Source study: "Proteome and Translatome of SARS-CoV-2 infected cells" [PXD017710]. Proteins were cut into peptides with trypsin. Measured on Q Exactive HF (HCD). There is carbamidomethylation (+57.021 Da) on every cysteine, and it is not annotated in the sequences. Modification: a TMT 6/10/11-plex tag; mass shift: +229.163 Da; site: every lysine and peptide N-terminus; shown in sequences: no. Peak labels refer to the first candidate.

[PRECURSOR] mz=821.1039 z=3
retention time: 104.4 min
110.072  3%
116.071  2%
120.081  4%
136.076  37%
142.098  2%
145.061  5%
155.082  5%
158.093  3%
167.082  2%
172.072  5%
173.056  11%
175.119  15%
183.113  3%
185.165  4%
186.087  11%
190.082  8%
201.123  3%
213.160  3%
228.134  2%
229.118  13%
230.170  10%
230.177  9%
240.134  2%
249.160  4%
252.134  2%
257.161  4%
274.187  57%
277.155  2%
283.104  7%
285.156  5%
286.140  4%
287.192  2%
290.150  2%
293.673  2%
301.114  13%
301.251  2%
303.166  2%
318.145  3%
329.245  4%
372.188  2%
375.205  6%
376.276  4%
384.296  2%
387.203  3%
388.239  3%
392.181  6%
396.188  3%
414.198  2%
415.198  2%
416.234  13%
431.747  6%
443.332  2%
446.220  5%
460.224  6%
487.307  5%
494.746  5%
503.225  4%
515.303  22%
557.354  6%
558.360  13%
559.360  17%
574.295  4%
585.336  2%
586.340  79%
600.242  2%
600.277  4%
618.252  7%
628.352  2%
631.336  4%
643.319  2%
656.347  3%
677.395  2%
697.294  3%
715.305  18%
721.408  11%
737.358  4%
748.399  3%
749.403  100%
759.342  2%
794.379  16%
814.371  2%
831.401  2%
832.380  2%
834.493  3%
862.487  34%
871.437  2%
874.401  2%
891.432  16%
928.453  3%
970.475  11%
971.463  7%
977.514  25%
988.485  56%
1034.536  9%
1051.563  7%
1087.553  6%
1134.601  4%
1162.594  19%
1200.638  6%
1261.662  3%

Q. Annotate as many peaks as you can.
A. 175.119 -> y1 +R, 274.187 -> y2 +V, 574.295 -> y5 +GQD, 737.358 -> y6 +Y, 794.379 -> y7 +G, 891.432 -> y8 +P, 446.220 -> y8 2+, 988.485 -> y9 +P, 494.746 -> y9 2+, 1087.553 -> y10 +V, 1200.638 -> y11 +L, 287.192 -> b1 +G, 416.234 -> b2 +E, 515.303 -> b3 +V, 586.340 -> b4 +A, 749.403 -> b5 +Y, 862.487 -> b6 +I, 977.514 -> b7 +D, 1034.536 -> b8 +G, 1162.594 -> b9 +Q, 1261.662 -> b10 +V, 158.093 -> y1-NH3, 257.161 -> y2-NH3, 372.188 -> y3-NH3, 874.401 -> y8-NH3, 970.475 -> y9-H2O, 971.463 -> y9-NH3, 388.239 -> a2, 487.307 -> a3, 721.408 -> a5, 834.493 -> a6, 1134.601 -> a9, 145.061 -> internal DG-CO, 155.082 -> internal PG, 173.056 -> internal DG, 185.165 -> internal VL-CO, 186.087 -> internal GQ, 201.123 -> internal EV-CO, 213.160 -> internal VL, 228.134 -> internal QV, 229.118 -> internal EV, 249.160 -> internal YI-CO, 252.134 -> internal PPG, 277.155 -> internal YI, 285.156 -> internal GQV, 286.140 -> internal IDG, 301.114 -> internal DGQ, 318.145 -> internal PGY, 392.181 -> internal YID, 414.198 -> internal IDGQ, 415.198 -> internal PPGY, 503.225 -> internal PGYGQ, 600.277 -> internal PPGYGQ, 618.252 -> internal PGYGQD, 136.076 -> imm Y, 230.170 -> tag ion

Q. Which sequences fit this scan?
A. GEVAYIDGQVLVPPGYGQDVR [confident, 99%]